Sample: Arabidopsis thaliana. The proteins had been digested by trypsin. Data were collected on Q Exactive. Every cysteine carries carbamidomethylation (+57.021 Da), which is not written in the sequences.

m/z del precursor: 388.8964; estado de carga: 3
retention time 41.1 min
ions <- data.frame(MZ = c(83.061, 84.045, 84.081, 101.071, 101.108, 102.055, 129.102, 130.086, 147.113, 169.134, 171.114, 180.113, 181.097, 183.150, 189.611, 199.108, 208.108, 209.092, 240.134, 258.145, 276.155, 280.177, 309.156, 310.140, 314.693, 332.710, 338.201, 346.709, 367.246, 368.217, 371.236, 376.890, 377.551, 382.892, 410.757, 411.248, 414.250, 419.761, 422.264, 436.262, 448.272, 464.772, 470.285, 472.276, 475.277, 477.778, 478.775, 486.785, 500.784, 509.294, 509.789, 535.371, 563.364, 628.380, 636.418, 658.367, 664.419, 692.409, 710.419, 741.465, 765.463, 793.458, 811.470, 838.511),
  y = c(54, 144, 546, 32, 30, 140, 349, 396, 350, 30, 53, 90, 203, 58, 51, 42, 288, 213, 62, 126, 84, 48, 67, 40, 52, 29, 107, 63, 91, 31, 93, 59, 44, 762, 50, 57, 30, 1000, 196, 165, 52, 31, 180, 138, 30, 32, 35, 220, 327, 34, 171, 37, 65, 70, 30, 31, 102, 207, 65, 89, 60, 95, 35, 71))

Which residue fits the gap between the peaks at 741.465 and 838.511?
Observed 97.046, residue mass 97.053, matched to proline (P).

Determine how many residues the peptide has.
Its length is 10 residues.

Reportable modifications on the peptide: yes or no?
No modifications to list.

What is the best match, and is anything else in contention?
QPTPLRPVEK, 99%

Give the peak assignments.
y1: 147.11
y2: 276.16
y4: 472.28
y5: 628.38
y5^2+: 314.69
y6: 741.47
y6^2+: 371.24
y7: 838.51
y7^2+: 419.76
y7^3+: 280.18
y8^2+: 470.29
b9^2+: 509.79
y1-18: 129.10
y1-17: 130.09
y2-18: 258.15
y7-18^2+: 410.76
y7-17^2+: 411.25
b2-18: 208.11
b2-17: 209.09
b3-18: 309.16
b3-17: 310.14
b6-18^2+: 338.20
b8-18^2+: 436.26
b9-18^2+: 500.78
a1: 101.07
precursor-18^3+: 382.89
int PT-28: 171.11
int PT-18: 181.10
int PT: 199.11
int PLR: 367.25
int PLRPV: 563.36
int PLRPVE: 692.41
E-18 immonium: 84.05
K-17 immonium: 84.08
K immonium: 101.11
E immonium: 102.06